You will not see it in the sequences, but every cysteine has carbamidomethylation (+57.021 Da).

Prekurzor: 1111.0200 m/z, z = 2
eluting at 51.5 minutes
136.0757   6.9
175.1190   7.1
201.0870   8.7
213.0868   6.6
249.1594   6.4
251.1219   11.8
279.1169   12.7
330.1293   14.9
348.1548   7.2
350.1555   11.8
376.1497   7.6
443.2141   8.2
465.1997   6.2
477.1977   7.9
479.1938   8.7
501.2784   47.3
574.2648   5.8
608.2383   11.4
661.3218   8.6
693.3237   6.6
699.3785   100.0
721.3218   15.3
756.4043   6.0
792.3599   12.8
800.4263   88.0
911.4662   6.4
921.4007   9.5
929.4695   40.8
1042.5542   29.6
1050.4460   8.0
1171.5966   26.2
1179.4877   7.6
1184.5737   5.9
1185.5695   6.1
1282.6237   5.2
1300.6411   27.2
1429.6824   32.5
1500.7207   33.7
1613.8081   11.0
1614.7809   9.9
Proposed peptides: {"MFAEELAEEELETPTPTQR": 0.99}
Intensity explained: 89%
Bonds covered: 14 of 18
Protein: CD2 antigen cytoplasmic tail-binding protein 2 (CD2BP2, O95400)
Position in protein: 250-268
Order not shown by the fragments: M1-F2, P14-T15, P16-Q18
Peak annotations:
175.1190	y1
501.2784	y4
699.3785	y6
800.4263	y7
929.4695	y8
1042.5542	y9
1171.5966	y10
1300.6411	y11
1429.6824	y12
1500.7207	y13
1613.8081	y14
279.1169	b2
350.1555	b3
479.1938	b4
608.2383	b5
721.3218	b6
792.3599	b7
921.4007	b8
1050.4460	b9
1179.4877	b10
911.4662	y8-H2O
1282.6237	y11-H2O
251.1219	a2
693.3237	a6
201.0870	internal AE
330.1293	internal AEE
348.1548	internal FAE
443.2141	internal AEEL
477.1977	internal FAEE

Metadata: Source species: Homo sapiens. The data were collected using HCD fragmentation.